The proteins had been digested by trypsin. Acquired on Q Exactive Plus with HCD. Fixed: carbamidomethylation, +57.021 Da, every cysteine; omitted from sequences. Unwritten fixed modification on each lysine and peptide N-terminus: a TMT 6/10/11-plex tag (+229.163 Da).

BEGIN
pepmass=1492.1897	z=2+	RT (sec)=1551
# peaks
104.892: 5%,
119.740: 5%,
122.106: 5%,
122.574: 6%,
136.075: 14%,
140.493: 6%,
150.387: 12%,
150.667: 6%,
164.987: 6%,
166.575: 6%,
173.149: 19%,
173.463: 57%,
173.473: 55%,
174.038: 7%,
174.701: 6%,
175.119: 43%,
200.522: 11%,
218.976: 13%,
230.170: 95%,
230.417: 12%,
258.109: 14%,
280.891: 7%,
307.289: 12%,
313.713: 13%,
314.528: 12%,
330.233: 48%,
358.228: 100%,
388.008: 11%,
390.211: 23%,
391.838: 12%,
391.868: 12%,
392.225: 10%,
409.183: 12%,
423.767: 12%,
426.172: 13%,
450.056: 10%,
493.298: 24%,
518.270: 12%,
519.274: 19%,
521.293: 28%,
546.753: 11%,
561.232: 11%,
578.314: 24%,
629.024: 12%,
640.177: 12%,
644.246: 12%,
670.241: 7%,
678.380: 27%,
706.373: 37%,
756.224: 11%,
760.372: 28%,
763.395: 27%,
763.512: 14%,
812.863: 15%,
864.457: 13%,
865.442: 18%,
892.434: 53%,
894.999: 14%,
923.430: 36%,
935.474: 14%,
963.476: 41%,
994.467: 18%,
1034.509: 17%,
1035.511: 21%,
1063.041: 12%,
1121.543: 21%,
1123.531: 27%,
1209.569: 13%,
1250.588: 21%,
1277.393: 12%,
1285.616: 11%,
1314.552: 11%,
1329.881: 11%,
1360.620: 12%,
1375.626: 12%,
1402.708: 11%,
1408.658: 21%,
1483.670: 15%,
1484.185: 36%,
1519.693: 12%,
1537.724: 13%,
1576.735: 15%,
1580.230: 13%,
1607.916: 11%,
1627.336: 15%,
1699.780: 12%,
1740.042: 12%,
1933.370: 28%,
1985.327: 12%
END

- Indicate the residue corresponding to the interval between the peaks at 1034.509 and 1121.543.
  It works out to 87.034, which fits serine (S) (residue mass 87.032).

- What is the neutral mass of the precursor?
  It comes to 2982.365 Da, via (m/z − 1.00728) × 2.

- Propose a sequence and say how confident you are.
  QYGQGEAASYYQSAQQAYNQQSQR (99%)

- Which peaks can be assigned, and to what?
  358.23 [b1], 230.17 [whole tag], 892.43 [b6], 330.23 [a1], 175.12 [y1], 963.48 [b7], 706.37 [b4], 923.43 [y7], 521.29 [b2], 760.37 [y6], 763.40 [b5], 678.38 [a4], 578.31 [b3], 493.30 [a2], 390.21 [y3], 1035.51 [b8 13C], 1408.66 [y12], 1250.59 [y10], 1121.54 [b9], 994.47 [y8], 1034.51 [b8], 1483.67 [precursor-NH3++], 935.47 [a7], 136.08 [imm(Y)], 258.11 [internal GEA], 1519.69 [y13-NH3], 518.27 [y4], 1699.78 [y14]